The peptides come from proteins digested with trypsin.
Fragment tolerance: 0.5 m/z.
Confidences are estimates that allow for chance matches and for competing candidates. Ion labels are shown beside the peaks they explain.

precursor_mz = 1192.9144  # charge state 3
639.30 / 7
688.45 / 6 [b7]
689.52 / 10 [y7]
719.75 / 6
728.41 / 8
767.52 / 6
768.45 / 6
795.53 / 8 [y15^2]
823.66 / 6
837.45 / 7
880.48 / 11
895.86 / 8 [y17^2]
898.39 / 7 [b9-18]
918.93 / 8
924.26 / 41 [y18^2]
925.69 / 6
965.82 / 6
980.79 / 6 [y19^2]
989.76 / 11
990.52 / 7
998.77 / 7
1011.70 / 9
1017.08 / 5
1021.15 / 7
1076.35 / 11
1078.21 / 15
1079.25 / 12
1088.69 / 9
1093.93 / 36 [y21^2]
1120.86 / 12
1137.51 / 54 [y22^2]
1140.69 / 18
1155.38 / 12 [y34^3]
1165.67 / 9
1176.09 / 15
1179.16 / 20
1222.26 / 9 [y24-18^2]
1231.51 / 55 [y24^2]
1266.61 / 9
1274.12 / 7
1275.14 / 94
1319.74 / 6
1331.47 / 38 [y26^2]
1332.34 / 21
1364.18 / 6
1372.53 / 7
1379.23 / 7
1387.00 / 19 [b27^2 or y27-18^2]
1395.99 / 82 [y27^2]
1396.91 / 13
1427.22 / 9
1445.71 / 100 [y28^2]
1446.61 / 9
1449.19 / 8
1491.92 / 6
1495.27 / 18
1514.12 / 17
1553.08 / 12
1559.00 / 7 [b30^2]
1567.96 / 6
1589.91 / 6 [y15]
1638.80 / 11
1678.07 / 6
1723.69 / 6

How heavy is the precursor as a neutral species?
3575.721 Da [(m/z − 1.00728) × 3].

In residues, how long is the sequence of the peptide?
A total of 35 residues.

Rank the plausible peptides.
LSTGDDVVELSSTSPEIGTVKEEVDANDVEGGSLK
Conf.: near certain, 99%